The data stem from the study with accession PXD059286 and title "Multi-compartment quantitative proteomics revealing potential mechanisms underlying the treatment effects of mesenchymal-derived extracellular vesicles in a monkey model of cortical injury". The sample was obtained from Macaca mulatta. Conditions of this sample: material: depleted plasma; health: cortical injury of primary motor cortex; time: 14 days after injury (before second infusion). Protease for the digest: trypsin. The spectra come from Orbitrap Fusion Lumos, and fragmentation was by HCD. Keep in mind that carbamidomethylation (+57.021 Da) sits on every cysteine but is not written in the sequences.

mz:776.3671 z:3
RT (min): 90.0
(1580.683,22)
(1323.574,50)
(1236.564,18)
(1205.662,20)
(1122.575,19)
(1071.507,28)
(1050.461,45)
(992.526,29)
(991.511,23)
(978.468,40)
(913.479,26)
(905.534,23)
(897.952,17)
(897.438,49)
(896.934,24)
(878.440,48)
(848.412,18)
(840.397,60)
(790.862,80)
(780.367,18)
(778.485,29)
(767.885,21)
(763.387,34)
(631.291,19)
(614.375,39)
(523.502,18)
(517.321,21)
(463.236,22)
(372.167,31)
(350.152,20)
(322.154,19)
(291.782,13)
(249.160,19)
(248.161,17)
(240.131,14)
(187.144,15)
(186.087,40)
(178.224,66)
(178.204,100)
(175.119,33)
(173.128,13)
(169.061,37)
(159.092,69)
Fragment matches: 175.119 y1+ | 763.387 y6+ | 1050.461 y9+ | 1323.574 y11+ | 790.862 y14++ | 840.397 y15++ | 896.934 y16++ | 978.468 y17++ | 1071.507 y18++ | 186.087 b2+ | 372.167 b3+ | 169.061 b2-NH3+ | 631.291 b5-NH3+ | 322.154 int(WY-CO) | 350.152 int(WY) | 463.236 int(WYL) | 159.092 imm(W) | 897.438 y16++ M+1
Top candidate: GQWYLVGTVSWGDDCGKKDR 0.99
Modifications: only the fixed ones
Molecular formula: C102H151N29O32S
Precursor error: -0.3 ppm
Explained intensity: 51%
Observed mass: 2326.079 Da